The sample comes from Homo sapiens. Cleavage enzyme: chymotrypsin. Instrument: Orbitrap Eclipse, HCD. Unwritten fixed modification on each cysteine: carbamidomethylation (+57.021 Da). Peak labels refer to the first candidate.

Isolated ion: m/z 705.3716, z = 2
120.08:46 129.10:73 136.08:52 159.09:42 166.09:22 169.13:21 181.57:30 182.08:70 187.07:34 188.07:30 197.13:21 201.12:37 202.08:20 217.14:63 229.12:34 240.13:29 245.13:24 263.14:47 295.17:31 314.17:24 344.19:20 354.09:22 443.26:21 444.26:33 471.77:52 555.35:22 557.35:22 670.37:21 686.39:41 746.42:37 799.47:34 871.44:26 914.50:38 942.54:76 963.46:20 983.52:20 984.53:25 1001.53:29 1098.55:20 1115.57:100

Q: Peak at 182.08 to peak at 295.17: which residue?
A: A gap of 113.09 fits leucine or isoleucine (L/I), residue mass 113.08.

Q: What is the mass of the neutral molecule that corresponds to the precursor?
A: 1408.729 Da, i.e. (m/z − 1.00728) × 2.

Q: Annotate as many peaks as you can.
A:
mz,ion
136.08,imm. Y
182.08,y1
201.12,int. LD-CO
202.08,int. SN
217.14,a2
229.12,int. LD
245.13,b2
295.17,y2
314.17,int. ALE
444.26,b4
557.35,b5
686.39,b6
799.47,b7
914.50,b8
983.52,b9-H2O
984.53,b9-H2O M+1
1001.53,b9
1098.55,b10-NH3
1115.57,b10

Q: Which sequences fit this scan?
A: MIKALELDSNLY
Estimated confidence: almost certain
Also possible: none found

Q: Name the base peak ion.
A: Ion: b10. m/z: 1115.57. Corresponds to the first 10 residues (MIKALELDSN), charge 1+.

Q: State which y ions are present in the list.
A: y1 and y2.

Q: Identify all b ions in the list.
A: b2, b4, b5, b6, b7, b8, b9 and b10.